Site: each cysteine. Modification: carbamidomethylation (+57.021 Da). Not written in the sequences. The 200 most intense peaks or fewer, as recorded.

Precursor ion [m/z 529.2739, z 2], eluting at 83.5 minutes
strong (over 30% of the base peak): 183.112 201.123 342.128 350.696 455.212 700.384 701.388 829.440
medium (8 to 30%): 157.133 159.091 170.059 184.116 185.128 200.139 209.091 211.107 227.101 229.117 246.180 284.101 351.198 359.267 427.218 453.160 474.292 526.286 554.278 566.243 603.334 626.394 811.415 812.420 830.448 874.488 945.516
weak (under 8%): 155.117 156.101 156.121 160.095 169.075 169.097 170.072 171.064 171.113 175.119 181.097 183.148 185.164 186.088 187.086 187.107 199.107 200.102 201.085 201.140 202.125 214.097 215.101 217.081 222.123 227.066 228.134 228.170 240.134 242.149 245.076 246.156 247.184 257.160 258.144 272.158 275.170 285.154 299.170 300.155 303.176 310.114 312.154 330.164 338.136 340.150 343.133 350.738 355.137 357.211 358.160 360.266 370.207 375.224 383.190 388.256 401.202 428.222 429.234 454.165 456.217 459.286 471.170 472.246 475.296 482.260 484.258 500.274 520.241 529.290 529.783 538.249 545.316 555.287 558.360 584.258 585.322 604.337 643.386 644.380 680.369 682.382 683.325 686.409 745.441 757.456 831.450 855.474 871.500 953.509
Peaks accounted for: 246.18 y2 +VK; 359.27 y3 +L; 474.29 y4 +D; 603.33 y5 +E; 700.38 y6 +P; 350.70 y6²⁺; 829.44 y7 +E; 229.12 b2 +EV; 358.16 b3 +E; 455.21 b4 +P; 584.26 b5 +E; 228.17 y2-H2O; 585.32 y5-H2O; 682.38 y6-H2O; 811.42 y7-H2O; 211.11 b2-H2O; 340.15 b3-H2O; 566.24 b5-H2O; 201.12 a2; 330.16 a3; 427.22 a4; 199.11 internal-EP-CO; 209.09 internal-EP-H2O; 217.08 internal-ED-CO; 227.07 internal-ED-H2O; 227.10 internal-EP; 245.08 internal-ED; 342.13 internal-PED; 471.17 internal-EPED; 554.28 internal-PEDLV; 202.13 a2 13C; 247.18 y2 13C; 343.13 internal-PED 13C; 351.20 y6²⁺ 13C; 428.22 a4 13C; 456.22 b4 13C; 475.30 y4 13C; 604.34 y5 13C; 701.39 y6 13C; 812.42 y7-H2O 13C; 830.45 y7 13C; 831.45 y7 13C2
Match: EVEPEDLVK (prob. 0.99)
Modified residues: none
Chemical formula: C46H76N10O18
Calculated monoisotopic mass: 1056.5339 Da
Mass error: -0.6 ppm
Cleavages seen: 6 of 8
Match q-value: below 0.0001
Protein: ATP-dependent Clp protease ATP-binding subunit ClpX (clpX, Q9I2U0)
Location: 289-297
Protein's organism: Pseudomonas aeruginosa
Observed mass: 1056.533 Da

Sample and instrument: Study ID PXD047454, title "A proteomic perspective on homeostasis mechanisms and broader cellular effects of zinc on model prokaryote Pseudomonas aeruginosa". The sample was prepared from Pseudomonas aeruginosa PAO1. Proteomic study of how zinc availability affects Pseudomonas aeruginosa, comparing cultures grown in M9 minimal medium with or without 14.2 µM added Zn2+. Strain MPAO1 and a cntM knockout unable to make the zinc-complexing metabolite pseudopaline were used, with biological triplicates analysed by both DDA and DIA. Conditions of this sample: material: cells; medium: M9 minimal medium; time: 16 h (mid-log phase). Cleavage enzyme: trypsin. The peptides were measured on Q Exactive.